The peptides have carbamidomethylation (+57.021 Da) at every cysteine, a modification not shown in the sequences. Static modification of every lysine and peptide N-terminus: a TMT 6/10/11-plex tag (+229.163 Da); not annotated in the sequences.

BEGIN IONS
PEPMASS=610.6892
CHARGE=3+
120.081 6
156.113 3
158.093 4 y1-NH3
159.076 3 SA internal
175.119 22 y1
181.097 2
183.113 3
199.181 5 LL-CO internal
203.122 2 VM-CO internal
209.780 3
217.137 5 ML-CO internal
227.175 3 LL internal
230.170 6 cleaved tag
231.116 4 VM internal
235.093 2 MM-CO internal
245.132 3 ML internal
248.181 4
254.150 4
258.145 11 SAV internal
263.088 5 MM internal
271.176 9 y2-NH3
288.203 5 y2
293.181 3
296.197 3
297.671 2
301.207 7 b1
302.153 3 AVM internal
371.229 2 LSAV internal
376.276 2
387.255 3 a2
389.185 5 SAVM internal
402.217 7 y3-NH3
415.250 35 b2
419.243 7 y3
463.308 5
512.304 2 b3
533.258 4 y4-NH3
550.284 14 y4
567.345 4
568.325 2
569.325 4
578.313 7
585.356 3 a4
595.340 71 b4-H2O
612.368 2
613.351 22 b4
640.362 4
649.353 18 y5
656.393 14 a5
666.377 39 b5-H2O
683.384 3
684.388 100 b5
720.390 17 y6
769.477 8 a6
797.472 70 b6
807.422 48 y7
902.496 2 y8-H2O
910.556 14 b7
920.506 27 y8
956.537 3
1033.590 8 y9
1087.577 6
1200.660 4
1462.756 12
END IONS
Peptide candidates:
* ANPTALLLSAVMMLR (99%)
Chemical formula: C78[13C]4H145N20[15N]O21S2 | Calculated mass: 1829.0470 Da | Intensity explained: 87% | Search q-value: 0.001 | Observed mass: 1829.046 Da | Residues the ladder does not order: none

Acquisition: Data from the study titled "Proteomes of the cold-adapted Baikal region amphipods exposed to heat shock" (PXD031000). Experimental condition: organism: Eulimnogammarus cyaneus; material: whole body; mixed conditions: heat shock (24.6 °C, 24 h), control 6 °C before and after exposition, pooled reference. The proteins underwent trypsin digestion. The experiment used Q Exactive as its mass spectrometer. Where isotope peaks gave a fragment's charge, it was converted to its singly charged m/z.